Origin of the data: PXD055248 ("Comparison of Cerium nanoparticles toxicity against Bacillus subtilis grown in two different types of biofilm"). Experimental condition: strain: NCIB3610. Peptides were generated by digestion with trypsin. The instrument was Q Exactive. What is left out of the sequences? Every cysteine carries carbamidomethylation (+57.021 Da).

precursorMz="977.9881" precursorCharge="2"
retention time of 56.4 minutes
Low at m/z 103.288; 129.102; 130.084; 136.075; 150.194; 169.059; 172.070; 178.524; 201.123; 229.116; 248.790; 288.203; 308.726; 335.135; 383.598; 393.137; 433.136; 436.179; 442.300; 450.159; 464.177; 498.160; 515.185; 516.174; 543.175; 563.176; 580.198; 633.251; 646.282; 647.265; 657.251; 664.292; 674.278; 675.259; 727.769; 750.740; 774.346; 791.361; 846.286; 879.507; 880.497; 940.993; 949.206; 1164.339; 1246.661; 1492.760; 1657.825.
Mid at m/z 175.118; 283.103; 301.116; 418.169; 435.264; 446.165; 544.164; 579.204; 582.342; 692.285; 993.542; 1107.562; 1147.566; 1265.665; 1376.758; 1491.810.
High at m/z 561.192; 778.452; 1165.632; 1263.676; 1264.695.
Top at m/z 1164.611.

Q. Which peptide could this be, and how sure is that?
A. EGNYDIVGNNTPVFFIR
Match confidence: firm
Could also be: none in contention

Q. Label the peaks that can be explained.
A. y(1) +R 175.118 | y(2) +I 288.203 | y(3) +F 435.264 | y(4) +F 582.342 | y(6) +PV 778.452 | y(7) +T 879.507 | y(8) +N 993.542 | y(10) +GN 1164.611 | y(11) +V 1263.676 | y(12) +I 1376.758 | y(13) +D 1491.810 | b(3) +EGN 301.116 | b(4) +Y 464.177 | b(5) +D 579.204 | b(6) +I 692.285 | b(7) +V 791.361 | y(11)-NH3 1246.661 | b(2)-H2O 169.059 | b(3)-H2O 283.103 | b(4)-H2O 446.165 | b(5)-H2O 561.192 | b(6)-H2O 674.278 | b(6)-NH3 675.259 | b(7)-NH3 774.346 | a(4) 436.179 | a(6) 664.292 | internal GN 172.070 | internal DI-CO 201.123 | internal DI 229.116 | internal GNY 335.135 | internal NYD 393.137 | internal GNYD 450.159 | imm Y 136.075

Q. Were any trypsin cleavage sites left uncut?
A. No, none.

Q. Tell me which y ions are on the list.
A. y1, y2, y3, y4, y6, y7, y8, y10, y11, y12 and y13.

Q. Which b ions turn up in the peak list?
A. b3, b4, b5, b6 and b7.